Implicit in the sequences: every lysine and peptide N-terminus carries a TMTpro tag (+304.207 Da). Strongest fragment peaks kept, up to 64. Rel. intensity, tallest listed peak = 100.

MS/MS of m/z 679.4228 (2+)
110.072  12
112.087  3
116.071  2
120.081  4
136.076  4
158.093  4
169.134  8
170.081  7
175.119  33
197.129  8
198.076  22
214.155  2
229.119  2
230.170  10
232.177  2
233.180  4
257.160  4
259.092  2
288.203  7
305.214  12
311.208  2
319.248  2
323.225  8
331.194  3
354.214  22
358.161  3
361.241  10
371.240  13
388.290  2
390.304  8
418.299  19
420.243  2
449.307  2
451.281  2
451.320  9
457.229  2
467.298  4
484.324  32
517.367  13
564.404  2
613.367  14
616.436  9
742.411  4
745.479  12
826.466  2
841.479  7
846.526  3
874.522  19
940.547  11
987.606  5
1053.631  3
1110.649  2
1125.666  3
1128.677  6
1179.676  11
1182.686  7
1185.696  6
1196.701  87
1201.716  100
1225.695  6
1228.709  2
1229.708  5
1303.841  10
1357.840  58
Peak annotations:
175.119 y1
371.240 y3
484.324 y4
613.367 y5
742.411 y6
841.479 y7
940.547 y8
418.299 b1
517.367 b2
616.436 b3
745.479 b4
874.522 b5
987.606 b6
158.093 y1-NH3
257.160 y2-NH3
354.214 y3-NH3
467.298 y4-NH3
390.304 a1
846.526 a5
1357.840 parent
358.161 internal VEE
457.229 internal VVEE
112.087 immonium R-NH3
305.214 whole tag
Hits: {"LVVEELPVR": "confident, 99%"}
Theoretical neutral mass: 1356.8301 Da | Intensity explained: 44% | Bond coverage: 7 of 8 | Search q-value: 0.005 | Observed mass: 1356.831 Da

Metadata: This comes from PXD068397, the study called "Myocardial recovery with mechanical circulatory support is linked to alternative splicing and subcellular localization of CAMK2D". The sample under study is from Homo sapiens. Proteolytic enzyme: trypsin. Spectrometer: Q Exactive HF-X. Peaks come from MaxQuant's processed lists, in which most multiply charged fragments are given as 1+.